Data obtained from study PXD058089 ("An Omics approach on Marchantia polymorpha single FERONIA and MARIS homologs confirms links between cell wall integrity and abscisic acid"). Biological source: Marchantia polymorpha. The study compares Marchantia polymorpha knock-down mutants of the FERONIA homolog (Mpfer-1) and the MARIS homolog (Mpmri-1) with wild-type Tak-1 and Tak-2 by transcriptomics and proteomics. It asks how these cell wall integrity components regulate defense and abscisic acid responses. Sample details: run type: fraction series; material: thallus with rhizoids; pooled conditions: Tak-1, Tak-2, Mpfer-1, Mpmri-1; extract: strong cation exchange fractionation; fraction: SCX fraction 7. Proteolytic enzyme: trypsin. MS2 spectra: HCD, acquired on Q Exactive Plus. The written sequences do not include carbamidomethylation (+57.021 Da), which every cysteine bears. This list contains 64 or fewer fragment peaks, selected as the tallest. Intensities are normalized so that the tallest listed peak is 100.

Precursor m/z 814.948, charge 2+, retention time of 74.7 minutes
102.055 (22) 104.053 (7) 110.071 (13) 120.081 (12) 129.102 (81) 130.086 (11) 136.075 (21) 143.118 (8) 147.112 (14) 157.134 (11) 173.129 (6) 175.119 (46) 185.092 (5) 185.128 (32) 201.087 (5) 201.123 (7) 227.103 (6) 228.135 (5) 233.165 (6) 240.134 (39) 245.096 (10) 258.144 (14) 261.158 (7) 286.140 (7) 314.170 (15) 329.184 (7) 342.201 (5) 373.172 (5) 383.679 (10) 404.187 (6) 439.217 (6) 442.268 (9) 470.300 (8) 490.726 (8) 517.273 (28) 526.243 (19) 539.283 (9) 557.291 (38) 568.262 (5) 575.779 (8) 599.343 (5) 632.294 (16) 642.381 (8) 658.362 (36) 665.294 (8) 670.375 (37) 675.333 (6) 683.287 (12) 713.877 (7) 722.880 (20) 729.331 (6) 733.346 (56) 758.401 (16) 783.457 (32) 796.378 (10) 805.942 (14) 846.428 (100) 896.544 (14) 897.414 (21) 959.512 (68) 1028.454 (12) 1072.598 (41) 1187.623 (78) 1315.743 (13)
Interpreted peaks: 175.119 y1; 404.187 y3; 517.273 y4; 632.294 y5; 733.346 y6; 846.428 y7; 959.512 y8; 1072.598 y9; 1187.623 y10; 658.362 y11++; 722.880 y12++; 758.401 y13++; 185.128 b2; 314.170 b3; 442.268 b4; 557.291 b5; 670.375 b6; 783.457 b7; 896.544 b8; 713.877 y12-H2O++; 539.283 b5-H2O; 157.134 a2; 642.381 a6; 805.942 prec-H2O++; 201.087 int(AE); 228.135 int(LN); 240.134 int(EK-H2O); 258.144 int(EK); 342.201 int(DLI); 373.172 int(EKD); 470.300 int(KDLI); 102.055 Imm-E
Likeliest peptide: LAEKDLIITDLNDR (99%)
Modifications: none; Chemical formula: C70H121N19O25; Calculated mass: 1627.8781 Da; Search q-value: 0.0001